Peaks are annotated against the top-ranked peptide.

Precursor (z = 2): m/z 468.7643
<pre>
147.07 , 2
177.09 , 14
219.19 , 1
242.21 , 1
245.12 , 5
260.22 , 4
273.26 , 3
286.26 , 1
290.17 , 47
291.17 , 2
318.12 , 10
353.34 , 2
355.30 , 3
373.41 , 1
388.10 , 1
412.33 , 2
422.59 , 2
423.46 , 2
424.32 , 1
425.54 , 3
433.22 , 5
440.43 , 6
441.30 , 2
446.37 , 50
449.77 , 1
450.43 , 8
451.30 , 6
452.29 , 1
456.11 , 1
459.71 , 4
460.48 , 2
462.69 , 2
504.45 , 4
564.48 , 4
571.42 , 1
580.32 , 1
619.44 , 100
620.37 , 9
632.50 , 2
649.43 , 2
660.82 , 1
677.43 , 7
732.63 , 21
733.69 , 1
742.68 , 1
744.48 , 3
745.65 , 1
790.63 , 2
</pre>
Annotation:
mz,ion
147.07,y1
260.22,y2
504.45,y4
619.44,y5
732.63,y6
318.12,b2
433.22,b3
564.48,b4
677.43,b5
790.63,b6
355.30,y3-H2O
177.09,a1
290.17,a2
620.37,y5 isotope
733.69,y6 isotope
Interpretation: [+57.0215]-FLDMIIK
Reliability: 80%
Competing matches: [+57.0215]-FIDMLIK (prob. 5%)
The sequence fits with Ile and with Leu.
Observed mass: 935.514 Da

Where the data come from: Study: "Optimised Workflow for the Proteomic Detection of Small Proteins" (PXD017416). This one is from Bacillus subtilis subsp. subtilis str. 168. The digestion used trypsin. Which fragmentation method? CID. The fragment scans are low resolution (about ±0.5 m/z).